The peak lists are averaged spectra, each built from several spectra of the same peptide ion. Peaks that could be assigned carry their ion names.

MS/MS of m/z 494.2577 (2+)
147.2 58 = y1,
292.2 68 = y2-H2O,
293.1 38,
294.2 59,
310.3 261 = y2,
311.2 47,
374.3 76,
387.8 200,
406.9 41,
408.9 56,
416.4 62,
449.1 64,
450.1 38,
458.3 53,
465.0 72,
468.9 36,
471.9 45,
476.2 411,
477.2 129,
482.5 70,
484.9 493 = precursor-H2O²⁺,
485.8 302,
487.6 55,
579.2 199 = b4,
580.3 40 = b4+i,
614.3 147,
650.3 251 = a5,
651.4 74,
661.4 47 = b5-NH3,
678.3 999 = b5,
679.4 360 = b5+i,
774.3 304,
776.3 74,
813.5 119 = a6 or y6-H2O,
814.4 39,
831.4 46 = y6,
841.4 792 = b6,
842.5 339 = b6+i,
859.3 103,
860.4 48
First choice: RVC[+57.0215]YVYK, confident, 99%
Elemental formula: C45H70N12O11S; Matched intensity: 61%; Bonds covered: 4 of 6; Protein match: Large ribosomal subunit protein eL33B (rpl35a, Q9USG6); Location: 49-55; Protein's organism: Schizosaccharomyces pombe; Order not fixed by the main ion series: V2-Y4

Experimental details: Taxon: Schizosaccharomyces pombe. For these spectra the fragmentation method was CID. Fragment masses are of low resolution, good to about 0.5 m/z.